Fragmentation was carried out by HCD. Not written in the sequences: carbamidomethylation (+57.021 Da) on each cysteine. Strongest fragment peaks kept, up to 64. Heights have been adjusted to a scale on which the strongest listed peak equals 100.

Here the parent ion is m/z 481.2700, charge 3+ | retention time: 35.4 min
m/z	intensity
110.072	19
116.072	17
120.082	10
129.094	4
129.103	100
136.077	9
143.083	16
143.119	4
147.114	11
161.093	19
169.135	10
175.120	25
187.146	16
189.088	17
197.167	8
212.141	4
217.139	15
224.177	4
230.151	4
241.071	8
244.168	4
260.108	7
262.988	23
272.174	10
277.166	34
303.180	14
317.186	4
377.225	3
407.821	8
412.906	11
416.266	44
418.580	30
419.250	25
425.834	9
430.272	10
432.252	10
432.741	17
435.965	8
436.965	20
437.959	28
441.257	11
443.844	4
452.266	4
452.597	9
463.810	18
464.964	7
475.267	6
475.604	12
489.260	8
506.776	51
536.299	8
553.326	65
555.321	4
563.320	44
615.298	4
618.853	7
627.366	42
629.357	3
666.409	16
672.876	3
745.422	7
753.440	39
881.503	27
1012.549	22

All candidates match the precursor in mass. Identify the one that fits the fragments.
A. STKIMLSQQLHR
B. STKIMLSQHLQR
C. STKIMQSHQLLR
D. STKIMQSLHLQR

STKIMQSLHLQR, candidate D.

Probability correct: 0.90
Identified fragments:
- Imm-H, 110.072
- a2, 161.093
- y1, 175.120
- b2, 189.088
- int(TK-H2O), 212.141
- int(TK), 230.151
- int(MQ), 260.108
- y4 2+, 277.166
- y2, 303.180
- b3, 317.186
- y6 2+, 377.225
- y3, 416.266
- y10 3+, 418.580
- b4, 430.272
- y7-H2O 2+, 432.252
- y7-NH3 2+, 432.741
- y7 2+, 441.257
- y11 3+, 452.266
- precursor-H2O 3+, 475.267
- precursor-NH3 3+, 475.604
- y8 2+, 506.776
- y4-NH3, 536.299
- y4, 553.326
- y9 2+, 563.320
- y10-NH3 2+, 618.853
- y10 2+, 627.366
- y5, 666.409
- y6, 753.440
- y7, 881.503
- y8, 1012.549